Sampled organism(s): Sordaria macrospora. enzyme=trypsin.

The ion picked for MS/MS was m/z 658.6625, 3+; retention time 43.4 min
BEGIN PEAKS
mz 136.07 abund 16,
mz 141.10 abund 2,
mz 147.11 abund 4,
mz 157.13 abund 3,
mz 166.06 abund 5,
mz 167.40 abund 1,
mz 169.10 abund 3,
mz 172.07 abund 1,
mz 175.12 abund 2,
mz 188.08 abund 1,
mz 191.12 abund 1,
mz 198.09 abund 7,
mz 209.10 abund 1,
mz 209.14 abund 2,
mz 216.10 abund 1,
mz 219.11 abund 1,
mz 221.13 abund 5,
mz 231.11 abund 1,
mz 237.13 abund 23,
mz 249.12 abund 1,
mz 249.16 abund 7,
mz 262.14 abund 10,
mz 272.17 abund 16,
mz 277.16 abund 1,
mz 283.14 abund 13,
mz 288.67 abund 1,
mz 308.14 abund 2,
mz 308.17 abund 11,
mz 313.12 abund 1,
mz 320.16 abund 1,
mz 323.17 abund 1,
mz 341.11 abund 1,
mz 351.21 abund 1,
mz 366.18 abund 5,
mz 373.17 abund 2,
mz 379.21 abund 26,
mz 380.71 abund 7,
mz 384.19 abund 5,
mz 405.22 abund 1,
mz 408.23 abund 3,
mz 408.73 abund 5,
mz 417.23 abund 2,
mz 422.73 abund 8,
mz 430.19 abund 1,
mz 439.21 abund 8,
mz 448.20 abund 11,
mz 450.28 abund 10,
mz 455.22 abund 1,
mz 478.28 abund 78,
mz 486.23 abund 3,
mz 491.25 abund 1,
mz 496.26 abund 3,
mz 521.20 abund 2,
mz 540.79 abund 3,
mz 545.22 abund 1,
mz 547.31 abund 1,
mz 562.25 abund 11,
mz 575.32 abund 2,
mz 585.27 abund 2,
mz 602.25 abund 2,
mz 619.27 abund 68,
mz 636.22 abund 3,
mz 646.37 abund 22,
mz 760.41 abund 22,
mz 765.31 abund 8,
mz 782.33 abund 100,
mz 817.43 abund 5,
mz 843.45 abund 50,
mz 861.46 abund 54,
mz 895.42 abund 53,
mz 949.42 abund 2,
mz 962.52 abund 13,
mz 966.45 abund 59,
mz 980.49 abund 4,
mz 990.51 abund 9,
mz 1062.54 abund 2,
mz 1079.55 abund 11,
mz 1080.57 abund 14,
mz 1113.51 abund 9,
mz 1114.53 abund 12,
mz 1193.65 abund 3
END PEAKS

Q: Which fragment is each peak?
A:
  147.11 y1
  262.14 y2
  448.20 y4
  562.25 y5
  619.27 y6
  782.33 y7
  895.42 y8
  966.45 y9
  1113.51 y10
  237.13 b2
  308.17 b3
  379.21 b4
  478.28 b5
  646.37 b7
  760.41 b8
  380.71 b8(2+)
  861.46 b9
  373.17 y3-18
  430.19 y4-18
  545.22 y5-17
  602.25 y6-17
  765.31 y7-17
  439.21 y8-18(2+)
  949.42 y9-17
  843.45 b9-18
  990.51 b10-18
  1062.54 b11-17
  209.14 a2
  351.21 a4
  450.28 a5
  141.10 int. PA-28
  169.10 int. PA
  172.07 int. GN
  191.12 int. FA-28
  198.09 int. NT-18
  209.10 int. HA
  216.10 int. NT
  219.11 int. FA
  221.13 int. TF-28
  231.11 int. TF-18
  249.12 int. TF
  249.16 int. IY-28
  277.16 int. IY
  283.14 int. PAN
  320.16 int. TFA
  384.19 int. PANT

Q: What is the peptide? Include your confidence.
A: {"VHAAVPANTFAIYGNGEDK": 0.99}

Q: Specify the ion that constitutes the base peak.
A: m/z 782.33 is y7: the last 7 residues (YGNGEDK), charge 1+.

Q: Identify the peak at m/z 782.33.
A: Identity of m/z 782.33: y7 - the last 7 residues (YGNGEDK), charge 1+.

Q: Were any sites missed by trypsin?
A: No.